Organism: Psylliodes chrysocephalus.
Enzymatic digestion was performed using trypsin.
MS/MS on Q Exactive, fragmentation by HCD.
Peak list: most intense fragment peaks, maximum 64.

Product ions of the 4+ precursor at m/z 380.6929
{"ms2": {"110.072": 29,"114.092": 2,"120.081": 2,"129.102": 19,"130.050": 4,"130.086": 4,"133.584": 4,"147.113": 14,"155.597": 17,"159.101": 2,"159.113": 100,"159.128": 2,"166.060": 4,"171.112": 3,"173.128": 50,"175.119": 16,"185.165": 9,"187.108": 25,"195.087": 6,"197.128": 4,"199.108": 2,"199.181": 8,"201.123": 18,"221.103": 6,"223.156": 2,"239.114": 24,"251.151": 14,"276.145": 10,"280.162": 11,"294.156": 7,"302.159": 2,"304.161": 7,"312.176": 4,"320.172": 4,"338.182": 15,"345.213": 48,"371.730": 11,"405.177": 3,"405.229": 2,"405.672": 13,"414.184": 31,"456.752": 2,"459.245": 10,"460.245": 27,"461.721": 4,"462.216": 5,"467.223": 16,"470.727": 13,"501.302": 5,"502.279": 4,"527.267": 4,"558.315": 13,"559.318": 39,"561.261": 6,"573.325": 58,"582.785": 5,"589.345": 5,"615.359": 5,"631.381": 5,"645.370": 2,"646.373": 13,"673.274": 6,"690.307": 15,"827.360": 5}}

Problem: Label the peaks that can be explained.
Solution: 175.119 -> y1 +R; 304.161 -> y2 +E; 561.261 -> y4 +EQ; 690.307 -> y5 +E; 827.360 -> y6 +H; 414.184 -> y6^2+; 470.727 -> y7^2+ +L; 527.267 -> y8^2+ +I; 239.114 -> b2 +HT; 338.182 -> b3 +V; 467.223 -> b4 +E; 673.274 -> y5-17; 405.177 -> y6-18^2+; 405.672 -> y6-17^2+; 461.721 -> y7-18^2+; 462.216 -> y7-17^2+; 582.785 -> y9-18^2+; 221.103 -> b2-18; 320.172 -> b3-18; 110.072 -> Imm-H

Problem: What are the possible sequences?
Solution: {"HTVEILHEEQER": "secure"}

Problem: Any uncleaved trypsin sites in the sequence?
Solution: No site was missed.

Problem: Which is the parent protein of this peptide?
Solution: Paramyosin (PSYICH_LOCUS13448, A0A9P0GES1), residues 693 to 704.